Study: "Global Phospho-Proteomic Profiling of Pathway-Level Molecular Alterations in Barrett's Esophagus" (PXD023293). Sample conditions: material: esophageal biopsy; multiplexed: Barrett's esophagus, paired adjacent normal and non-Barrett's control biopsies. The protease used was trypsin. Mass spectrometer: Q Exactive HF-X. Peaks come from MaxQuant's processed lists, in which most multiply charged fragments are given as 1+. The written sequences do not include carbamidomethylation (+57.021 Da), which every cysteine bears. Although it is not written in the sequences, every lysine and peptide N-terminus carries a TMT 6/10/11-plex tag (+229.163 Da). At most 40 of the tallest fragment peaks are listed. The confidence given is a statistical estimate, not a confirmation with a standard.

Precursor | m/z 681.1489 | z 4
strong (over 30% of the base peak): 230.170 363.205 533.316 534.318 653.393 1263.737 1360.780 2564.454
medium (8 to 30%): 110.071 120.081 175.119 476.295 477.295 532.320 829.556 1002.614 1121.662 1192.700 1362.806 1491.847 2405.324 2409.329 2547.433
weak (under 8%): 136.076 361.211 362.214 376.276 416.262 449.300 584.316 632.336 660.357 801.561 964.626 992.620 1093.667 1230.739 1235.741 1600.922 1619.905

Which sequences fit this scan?
LKEYEAAVEQLKSEQIR
Estimated confidence: 99%
Lower-ranked matches: none

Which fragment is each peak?
175.12 y1
416.26 y3
632.34 y5
1230.74 y8
1600.92 y12
534.32 y12+++
829.56 b3
992.62 b4
1121.66 b5
1192.70 b6
1263.74 b7
1362.81 b8
1491.85 b9
1619.91 b10
801.56 a3
964.63 a4
1093.67 a5
1235.74 a7
136.08 immonium Y
230.17 cleaved tag